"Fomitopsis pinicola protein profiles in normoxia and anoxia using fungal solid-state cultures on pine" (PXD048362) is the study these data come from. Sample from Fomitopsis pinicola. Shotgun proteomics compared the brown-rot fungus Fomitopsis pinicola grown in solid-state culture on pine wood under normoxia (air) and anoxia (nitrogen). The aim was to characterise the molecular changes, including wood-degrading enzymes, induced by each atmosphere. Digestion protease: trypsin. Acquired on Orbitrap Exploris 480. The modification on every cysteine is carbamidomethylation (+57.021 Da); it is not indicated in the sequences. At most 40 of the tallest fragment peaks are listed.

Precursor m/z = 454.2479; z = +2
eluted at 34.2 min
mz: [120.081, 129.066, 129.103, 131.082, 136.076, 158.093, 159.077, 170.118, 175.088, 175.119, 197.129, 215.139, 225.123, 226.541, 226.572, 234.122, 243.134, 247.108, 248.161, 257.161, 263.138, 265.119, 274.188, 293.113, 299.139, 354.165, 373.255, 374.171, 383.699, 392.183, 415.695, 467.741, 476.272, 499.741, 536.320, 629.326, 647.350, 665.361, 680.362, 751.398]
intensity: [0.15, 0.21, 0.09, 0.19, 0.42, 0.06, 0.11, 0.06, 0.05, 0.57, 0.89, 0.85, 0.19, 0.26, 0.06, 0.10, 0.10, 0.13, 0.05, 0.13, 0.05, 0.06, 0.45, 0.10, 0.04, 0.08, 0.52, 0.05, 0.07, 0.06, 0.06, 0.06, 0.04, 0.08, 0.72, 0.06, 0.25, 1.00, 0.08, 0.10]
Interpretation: EIEYVVR - secure, 99%
Calculated monoisotopic mass: 906.4811 Da | Precursor mass error: +0.2 ppm | Cleavages seen: 5 of 6 | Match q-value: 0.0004 | Protein match: 5-methyltetrahydropteroyltriglutamate--homocysteine S-methyltransferase (FOMPIDRAFT_1022298, S8EFF6) | Protein positions: 474-480 | Precursor neutral mass: 906.481 Da | Order not fixed by the main ion series: E1-I2
Annotation:
665.36  y5
215.14  a2
536.32  y4
175.12  y1
373.26  y3
274.19  y2
136.08  imm. Y
647.35  y5-18
225.12  b2-18
257.16  y2-17
243.13  b2
293.11  internal-EY
354.17  b3-18
158.09  y1-17
265.12  internal-EY-28
392.18  internal-EYV
263.14  internal-YV
374.17  internal-EYV-18